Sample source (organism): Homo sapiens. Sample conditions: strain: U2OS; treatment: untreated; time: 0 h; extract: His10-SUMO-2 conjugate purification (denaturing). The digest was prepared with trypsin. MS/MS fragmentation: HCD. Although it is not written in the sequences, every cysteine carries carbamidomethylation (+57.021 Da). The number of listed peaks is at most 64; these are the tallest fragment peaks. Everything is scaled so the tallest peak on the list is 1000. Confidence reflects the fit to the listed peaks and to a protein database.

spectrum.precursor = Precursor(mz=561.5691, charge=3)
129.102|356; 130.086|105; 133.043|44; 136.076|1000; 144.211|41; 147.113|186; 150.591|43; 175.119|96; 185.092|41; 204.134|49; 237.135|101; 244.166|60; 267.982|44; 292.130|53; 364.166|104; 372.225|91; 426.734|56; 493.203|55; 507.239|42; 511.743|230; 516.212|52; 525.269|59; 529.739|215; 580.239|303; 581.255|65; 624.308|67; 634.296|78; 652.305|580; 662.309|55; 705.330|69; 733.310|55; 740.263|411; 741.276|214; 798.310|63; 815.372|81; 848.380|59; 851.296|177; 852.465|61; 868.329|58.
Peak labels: 147.113 is y1; 204.134 is y2; 364.166 is y3; 493.203 is y4; 580.239 is y5; 740.263 is y6; 868.329 is y7; 237.135 is b2; 652.305 is b7; 815.372 is b8; 129.102 is y1-H2O; 130.086 is y1-NH3; 851.296 is y7-NH3; 634.296 is b7-H2O; 624.308 is a7; 292.130 is internal YQ; 133.043 is imm. C(cam); 136.076 is imm. Y
Top candidate: VHTGEGAYQCSECGK
Conf.: 0.99
Mods: only the fixed ones; Elemental formula: C67H103N21O26S2; Calculated monoisotopic mass: 1681.6825 Da; Bonds covered: 9 of 14; Source protein: Zinc finger protein 549 (ZNF549, Q6P9A3); Taxon: Homo sapiens; Measured neutral mass: 1681.685 Da